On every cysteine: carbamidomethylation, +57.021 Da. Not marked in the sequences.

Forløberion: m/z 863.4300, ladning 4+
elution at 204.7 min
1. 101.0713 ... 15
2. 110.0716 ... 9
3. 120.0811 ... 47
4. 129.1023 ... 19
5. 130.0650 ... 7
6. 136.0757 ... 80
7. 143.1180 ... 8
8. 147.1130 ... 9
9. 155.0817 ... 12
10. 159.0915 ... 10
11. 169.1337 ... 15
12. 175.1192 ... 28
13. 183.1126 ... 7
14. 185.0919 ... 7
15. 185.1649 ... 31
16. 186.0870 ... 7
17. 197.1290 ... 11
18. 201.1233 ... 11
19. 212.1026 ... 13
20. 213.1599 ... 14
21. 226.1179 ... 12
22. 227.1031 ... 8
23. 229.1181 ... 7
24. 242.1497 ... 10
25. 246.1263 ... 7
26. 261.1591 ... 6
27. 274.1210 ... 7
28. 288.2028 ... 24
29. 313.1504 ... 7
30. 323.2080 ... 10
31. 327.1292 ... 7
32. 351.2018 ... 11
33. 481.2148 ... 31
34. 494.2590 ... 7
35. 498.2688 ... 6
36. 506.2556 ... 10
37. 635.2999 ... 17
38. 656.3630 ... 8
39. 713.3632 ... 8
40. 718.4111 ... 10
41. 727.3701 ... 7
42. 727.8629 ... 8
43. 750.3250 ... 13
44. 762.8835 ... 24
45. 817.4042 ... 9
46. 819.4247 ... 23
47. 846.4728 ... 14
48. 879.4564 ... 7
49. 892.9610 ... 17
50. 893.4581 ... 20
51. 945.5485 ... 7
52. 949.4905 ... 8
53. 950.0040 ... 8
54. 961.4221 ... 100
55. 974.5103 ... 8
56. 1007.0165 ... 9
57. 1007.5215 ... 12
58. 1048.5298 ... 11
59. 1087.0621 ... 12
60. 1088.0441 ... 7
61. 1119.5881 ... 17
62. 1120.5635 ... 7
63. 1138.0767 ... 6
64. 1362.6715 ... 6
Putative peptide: LVPGPVFGSKDNFHGLAIFLDTYPNDETTER as its M+1 isotope
Estimated probability: 45%
Runners-up: LVPGPVFGSKDN[+0.9840]FHGLAIFLDTYPNDETTER - 10%
A deamidated peptide is hard to tell from a heavier isotope of the unmodified one.
Observed mass: 3449.691 Da (M+1 peak)
Ions assigned for the leading candidate: 110.0716 = imm(H), 120.0811 = imm(F), 136.0757 = imm(Y), 155.0817 = int PG, 169.1337 = int VP-CO, 175.1192 = y1, 185.1649 = a2, 197.1290 = int VP, 201.1233 = int LD-CO, 212.1026 = int PN, 213.1599 = b2, 229.1181 = int LD, 242.1497 = int GLA, 261.1591 = int IF, 327.1292 = int PND, 351.2018 = int VPGP, 481.2148 = y8++, 498.2688 = int PGPVF, 506.2556 = y4, 635.2999 = y5, 750.3250 = y6, 961.4221 = y8

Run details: Species of origin: Homo sapiens. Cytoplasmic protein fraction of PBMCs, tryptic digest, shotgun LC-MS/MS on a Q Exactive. Sample conditions: material: peripheral blood mononuclear cells; treatment: inflammatory stimulation plus dexamethasone; extract: cytoplasmic proteins. Proteins were digested with trypsin. Precursor fragmentation: HCD.